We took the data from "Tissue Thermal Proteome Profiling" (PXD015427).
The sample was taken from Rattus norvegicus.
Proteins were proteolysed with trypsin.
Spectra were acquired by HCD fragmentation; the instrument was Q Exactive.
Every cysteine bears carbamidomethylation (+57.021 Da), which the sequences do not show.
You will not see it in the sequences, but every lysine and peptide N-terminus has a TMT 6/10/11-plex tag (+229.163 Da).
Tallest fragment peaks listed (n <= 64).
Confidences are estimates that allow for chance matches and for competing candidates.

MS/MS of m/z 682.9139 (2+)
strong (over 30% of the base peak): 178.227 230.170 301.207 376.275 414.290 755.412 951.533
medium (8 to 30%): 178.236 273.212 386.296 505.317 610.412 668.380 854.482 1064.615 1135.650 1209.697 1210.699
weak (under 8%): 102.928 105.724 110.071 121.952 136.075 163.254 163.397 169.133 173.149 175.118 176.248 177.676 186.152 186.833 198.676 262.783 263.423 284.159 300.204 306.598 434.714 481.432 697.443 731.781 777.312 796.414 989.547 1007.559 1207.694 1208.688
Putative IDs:
  ALPVSYEK (confidence 99%)
Elemental formula: C58[13C]8H107N11[15N]2O17
Theoretical neutral mass: 1363.8117 Da
Precursor error: +1.1 ppm
Explained intensity: 69%
From protein: Complement component C9 (C9, Q62930)
Protein positions: 327-334
Protein's organism: Rattus norvegicus
Fragment ions:
- y6, 951.53
- b1, 301.21
- b2, 414.29
- intact tag, 230.17
- y4, 755.41
- y1, 376.28
- a1, 273.21
- a2, 386.30
- y7, 1064.62
- y3, 668.38
- y2, 505.32
- b4, 610.41
- y5, 854.48
- b5, 697.44
- int PVS, 284.16
- b7, 989.55
- imm Y, 136.08